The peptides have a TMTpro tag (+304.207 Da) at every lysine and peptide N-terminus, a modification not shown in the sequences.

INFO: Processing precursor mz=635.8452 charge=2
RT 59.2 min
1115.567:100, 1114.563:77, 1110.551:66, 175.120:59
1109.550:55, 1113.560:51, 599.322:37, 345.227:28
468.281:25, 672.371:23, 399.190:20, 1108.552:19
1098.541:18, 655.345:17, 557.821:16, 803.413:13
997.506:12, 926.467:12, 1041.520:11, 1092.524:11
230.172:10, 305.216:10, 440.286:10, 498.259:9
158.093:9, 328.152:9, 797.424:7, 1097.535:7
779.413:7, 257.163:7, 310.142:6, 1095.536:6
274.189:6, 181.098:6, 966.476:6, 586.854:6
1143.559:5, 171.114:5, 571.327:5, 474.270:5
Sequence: YMPTEAVR
Posterior probability: 0.99
PTMs: only the fixed ones
Chemical formula: C50[13C]7H92N12[15N]2O16S
Monoisotopic mass: 1269.6712 Da
Mass error: +3.7 ppm
Intensity explained: 41%
Bonds covered: 6 of 7
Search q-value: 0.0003
Protein match: Isoform 2 of Voltage-gated potassium channel KCNC1 (Kcnc1, P15388-3)
Position in protein: 576-583
Organism: Mus musculus
Interpreted peaks: 158.093 y1-NH3 | 175.120 y1 | 257.163 y2-NH3 | 274.189 y2 | 305.216 intact tag | 310.142 internal PTE-H2O | 328.152 internal PTE | 345.227 y3 | 399.190 internal PTEA | 440.286 a1 | 468.281 b1 | 474.270 y4 | 498.259 internal PTEAV | 571.327 a2 | 599.322 b2 | 655.345 y6-NH3 | 672.371 y6 | 779.413 b4-H2O | 797.424 b4 | 803.413 y7 | 926.467 b5 | 997.506 b6

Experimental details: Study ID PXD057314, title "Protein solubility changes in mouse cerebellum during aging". Source species: Mus musculus. Conditions of this sample: run type: fraction series; material: cerebellum; fraction: 64. Protease for the digest: trypsin. Acquisition: HCD on Orbitrap Exploris 480.